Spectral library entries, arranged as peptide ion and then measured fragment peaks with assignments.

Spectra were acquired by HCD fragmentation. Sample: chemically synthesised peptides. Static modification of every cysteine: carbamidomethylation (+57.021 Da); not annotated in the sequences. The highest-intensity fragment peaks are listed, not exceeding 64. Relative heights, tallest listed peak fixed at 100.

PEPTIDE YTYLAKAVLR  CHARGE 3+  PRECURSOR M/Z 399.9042
119.049 | 7
129.102 | 16
131.082 | 2
136.076 | 100 immonium Y
143.118 | 1
147.044 | 3
157.133 | 2 int LA-CO
158.092 | 1 y1-NH3
175.088 | 1
175.119 | 10 y1
185.128 | 1 int LA
192.102 | 22
200.139 | 5 int AK
202.086 | 3
219.113 | 2
237.123 | 47 a2
247.107 | 4 b2-H2O
249.160 | 15 int YL-CO
265.118 | 21 b2
271.176 | 3 y2-NH3
275.103 | 2
277.154 | 7 int YL
285.192 | 3 y5-NH3^2+
288.203 | 5 y2
293.705 | 6 y5^2+
302.149 | 2
329.224 | 6 y6^2+
343.691 | 1
348.194 | 1 int YLA
355.163 | 1
360.192 | 1 int TYL-H2O
370.244 | 1 y3-NH3
378.203 | 4 int TYL
383.159 | 1
384.259 | 1 int LAKA
385.766 | 12 y7^2+
387.271 | 9 y3
410.171 | 2 b3-H2O
441.285 | 1 y4-NH3
458.308 | 33 y4
467.298 | 9 y8^2+
483.334 | 1
502.206 | 1
508.814 | 1 y9-H2O^2+
511.815 | 2
517.821 | 6 y9^2+
520.332 | 1
547.327 | 1
569.377 | 1 y5-NH3
573.244 | 1
586.403 | 23 y5
640.416 | 2 y6-NH3
657.440 | 46 y6
753.497 | 1 y7-NH3
770.524 | 22 y7
Probability: 99%

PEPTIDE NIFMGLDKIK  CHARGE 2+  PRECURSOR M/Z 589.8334
120.081 | 13 immonium F
129.102 | 13 y1-H2O
130.086 | 4 y1-NH3
141.102 | 3
147.113 | 8 y1
155.118 | 6
159.092 | 3
175.119 | 6
183.113 | 9
200.139 | 100 a2
203.118 | 2
228.134 | 34 b2
233.164 | 3 int IF-CO
244.129 | 5 int DK
251.121 | 7 int FM-CO
260.197 | 3 y2
261.159 | 2 int IF
279.116 | 3 int FM
308.105 | 2
336.136 | 3 int FMG
357.216 | 2 int LDK
375.202 | 16 b3
388.292 | 8 y3
414.236 | 3 int GLDK
417.180 | 3 int MGLD
421.228 | 2
445.769 | 2
449.221 | 2 int IFMG
476.271 | 9 y8^2+
489.284 | 4
503.321 | 5 y4
527.321 | 5
532.808 | 5 y9^2+
537.804 | 6
545.269 | 3
552.301 | 2
561.310 | 21
562.306 | 6
564.246 | 4
567.328 | 2
572.318 | 2
580.344 | 3
580.834 | 12 precursor-H2O^2+
616.406 | 4 y5
658.358 | 6
673.424 | 28 y6
692.343 | 4
703.446 | 3
704.455 | 5
743.424 | 2
787.420 | 3
789.432 | 2
804.465 | 31 y7
805.442 | 18
806.436 | 4
814.449 | 2
890.515 | 4
933.525 | 3 y8-H2O
951.533 | 72 y8
961.517 | 2
975.577 | 2
1032.563 | 2 b9
1033.545 | 2
1074.597 | 3
Probability: 99%

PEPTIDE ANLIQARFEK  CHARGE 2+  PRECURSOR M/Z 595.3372
120.081 | 3 immonium F
129.102 | 12 y1-H2O
130.086 | 7 y1-NH3
141.065 | 4
147.113 | 20 y1
158.092 | 3 a2
169.061 | 7 b2-NH3
175.119 | 13
186.087 | 67 b2
199.180 | 5 int LI-CO
219.149 | 4
227.175 | 4 int LI
247.144 | 10
254.150 | 4
258.145 | 3 y2-H2O
271.176 | 11 a3
276.155 | 3 y2
299.171 | 83 b3
346.212 | 6
367.231 | 8
384.259 | 5 a4
412.256 | 11 b4
423.221 | 9 y3
446.255 | 16 y7^2+
502.797 | 41 y8^2+
522.274 | 5
539.299 | 4
540.314 | 3 b5
551.305 | 5 y9-NH3^2+
559.821 | 21 y9^2+
563.285 | 3
563.774 | 3
565.306 | 16
572.858 | 3
573.339 | 6
577.821 | 4
578.318 | 4
579.327 | 11 y4
585.815 | 5
586.340 | 15
586.828 | 36 precursor-NH3^2+
632.324 | 6
650.362 | 31 y5
656.382 | 4
727.418 | 5
745.395 | 4
760.410 | 6 y6-H2O
761.395 | 10 y6-NH3
767.454 | 7 b7
778.420 | 100 y6
826.490 | 7
858.486 | 3
874.477 | 3 y7-NH3
891.504 | 66 y7
914.517 | 7 b8
925.564 | 6
962.481 | 3
1004.588 | 21 y8
1014.611 | 4
1015.577 | 4
1026.537 | 3 b9-NH3
1043.565 | 26 b9
1061.570 | 6
1129.599 | 3
Probability: 99%

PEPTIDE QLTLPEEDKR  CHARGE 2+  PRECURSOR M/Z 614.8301
101.071 | 2 a1
110.071 | 2
120.081 | 2
129.065 | 1
129.102 | 10
130.086 | 2
136.075 | 2
147.113 | 4
169.134 | 2
175.119 | 12 y1
186.123 | 2
187.144 | 4 int LT-CO
196.144 | 10
197.128 | 11 int LT-H2O
214.155 | 24 a2
215.139 | 2 int LT
224.139 | 8 b2-H2O
225.123 | 4 b2-NH3
227.102 | 2 int PE
242.150 | 16 b2
281.161 | 2
298.176 | 1
303.214 | 40 y2
307.178 | 2
308.159 | 4
325.187 | 15 b3-H2O
326.170 | 13 b3-NH3
343.198 | 10 b3
356.145 | 1 int PEE
372.104 | 2
387.193 | 21 y6^2+
393.250 | 5
394.245 | 3
410.276 | 2
411.263 | 3
418.241 | 2 y3
420.260 | 4
421.247 | 1
435.729 | 1
438.271 | 8 b4-H2O
439.266 | 2
443.735 | 4 y7^2+
471.173 | 6 int PEED
538.296 | 2
547.283 | 5 y4
573.776 | 2
582.780 | 8
586.331 | 1
596.820 | 5
597.314 | 5
599.268 | 2 int PEEDK
605.304 | 2
605.827 | 27 precursor-H2O^2+
621.338 | 4
676.325 | 5 y5
685.333 | 2
755.369 | 2 y6-H2O
756.352 | 3 y6-NH3
773.379 | 100 y6
886.463 | 16 y7
890.435 | 1
908.436 | 6 b8-H2O
987.510 | 42 y8
1100.599 | 3 y9
Probability: 99%